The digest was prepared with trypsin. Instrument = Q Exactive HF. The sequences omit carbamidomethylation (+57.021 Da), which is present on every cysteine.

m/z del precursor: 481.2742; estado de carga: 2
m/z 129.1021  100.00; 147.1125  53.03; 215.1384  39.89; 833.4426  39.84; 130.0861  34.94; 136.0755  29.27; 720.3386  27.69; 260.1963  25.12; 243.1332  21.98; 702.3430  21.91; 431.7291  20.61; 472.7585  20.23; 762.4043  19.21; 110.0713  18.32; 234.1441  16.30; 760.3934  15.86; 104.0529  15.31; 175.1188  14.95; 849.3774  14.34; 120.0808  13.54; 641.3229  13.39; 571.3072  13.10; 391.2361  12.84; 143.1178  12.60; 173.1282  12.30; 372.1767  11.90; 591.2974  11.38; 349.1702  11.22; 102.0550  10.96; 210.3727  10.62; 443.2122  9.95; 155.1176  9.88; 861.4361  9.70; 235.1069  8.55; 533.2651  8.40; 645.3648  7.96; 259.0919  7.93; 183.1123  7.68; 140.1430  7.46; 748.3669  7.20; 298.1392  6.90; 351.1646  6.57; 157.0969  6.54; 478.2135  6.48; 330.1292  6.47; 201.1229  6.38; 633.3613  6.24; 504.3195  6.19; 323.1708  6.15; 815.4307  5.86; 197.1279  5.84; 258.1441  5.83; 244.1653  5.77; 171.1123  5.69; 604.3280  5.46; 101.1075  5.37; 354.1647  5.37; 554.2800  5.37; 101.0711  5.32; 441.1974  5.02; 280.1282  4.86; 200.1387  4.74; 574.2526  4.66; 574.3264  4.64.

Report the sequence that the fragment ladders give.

The precursor m/z of 481.2742 at charge 2+ translates to a neutral mass of 960.534 Da.

From the C-terminus, the y series, with water plus one proton (19.018) as its origin:
y1 147.1125: +128.0947 = K
y2 260.1963: +113.0838 = L/I
y3 391.2361: +131.0398 = M
y4 504.3195: +113.0834 = L/I
y5 633.3613: +129.0418 = E
y6 762.4043: +129.0430 = E
y7 833.4426: +71.0383 = A
End of the y ladder to MH+: 128.10 = K

The b series is read from the N-terminus and starts from a proton (1.007):
b2 200.1387: +199.1314 = a mass that would fit A + K
b 571.3072: +371.1685 = an unread stretch
b 702.3430: +131.0358 = M
b 815.4307: +113.0877 = L/I
From the last b ion up to MH+ less water: 128.10 = K

KAEEIMLK is the matched peptide, and its calculated mass is 960.531 Da. These steps cannot tell L from I.

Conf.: 0.99
Assigned peaks: 101.11 -> a1, 102.06 -> imm(E), 104.05 -> imm(M), 129.10 -> y1-18, 130.09 -> y1-17, 147.11 -> y1, 183.11 -> b2-17, 200.14 -> b2, 260.20 -> y2, 330.13 -> int AEE, 354.16 -> int EEI-18, 372.18 -> int EEI, 391.24 -> y3, 441.20 -> b4-17, 443.21 -> int AEEI, 472.76 -> precursor-17(2+), 504.32 -> y4, 554.28 -> b5-17, 571.31 -> b5, 633.36 -> y5, 702.34 -> b6, 762.40 -> y6, 815.43 -> b7, 833.44 -> y7
Probable second peptide in the scan: VTDALNATR (2+, m/z 480.76): 175.12 -> y1, 201.12 -> b2, 574.33 -> y5, 645.36 -> y6, 760.39 -> y7, 861.44 -> y8